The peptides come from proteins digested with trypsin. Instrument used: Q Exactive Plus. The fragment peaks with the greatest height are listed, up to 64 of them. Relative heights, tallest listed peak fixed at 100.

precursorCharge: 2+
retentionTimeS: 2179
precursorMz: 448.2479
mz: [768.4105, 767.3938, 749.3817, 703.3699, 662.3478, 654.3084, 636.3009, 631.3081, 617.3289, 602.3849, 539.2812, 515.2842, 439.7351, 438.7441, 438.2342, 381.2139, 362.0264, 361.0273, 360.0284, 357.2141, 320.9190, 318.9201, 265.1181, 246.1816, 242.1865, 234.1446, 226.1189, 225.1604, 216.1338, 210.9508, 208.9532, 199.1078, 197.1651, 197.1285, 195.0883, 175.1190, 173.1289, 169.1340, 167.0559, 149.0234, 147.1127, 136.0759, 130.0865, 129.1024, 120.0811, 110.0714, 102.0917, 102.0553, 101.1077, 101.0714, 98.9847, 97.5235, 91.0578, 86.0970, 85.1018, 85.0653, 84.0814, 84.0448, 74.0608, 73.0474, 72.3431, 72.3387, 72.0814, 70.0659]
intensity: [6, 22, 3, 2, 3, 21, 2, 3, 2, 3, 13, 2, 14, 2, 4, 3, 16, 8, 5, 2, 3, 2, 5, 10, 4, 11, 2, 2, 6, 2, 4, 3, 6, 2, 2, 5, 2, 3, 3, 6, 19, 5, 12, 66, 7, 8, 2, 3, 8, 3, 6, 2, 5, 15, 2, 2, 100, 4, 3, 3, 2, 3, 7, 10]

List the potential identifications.
KLDTGFSK (99%)

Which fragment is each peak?
74.0608 T immonium; 84.0814 K-NH3 immonium; 86.0970 L/I immonium; 101.1077 a1; 120.0811 F immonium; 129.1024 y1-H2O; 130.0865 y1-NH3; 147.1127 y1; 216.1338 y2-H2O; 225.1604 b2-NH3; 234.1446 y2; 242.1865 b2; 357.2141 b3; 381.2139 y3; 438.2342 y4; 439.7351 p-NH3²⁺; 515.2842 b5; 539.2812 y5; 636.3009 y6-H2O; 654.3084 y6; 662.3478 b6; 749.3817 b7; 767.3938 y7

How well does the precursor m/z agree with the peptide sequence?
The m/z calculates to 448.2478, so the error is +0.2 ppm.

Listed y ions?
y1, y2, y3, y4, y5, y6 and y7.

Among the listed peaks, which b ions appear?
b2, b3, b5, b6 and b7.

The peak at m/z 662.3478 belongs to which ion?
Ion b6 is the peak at m/z 662.3478: the first 6 residues (KLDTGF), charge 1+.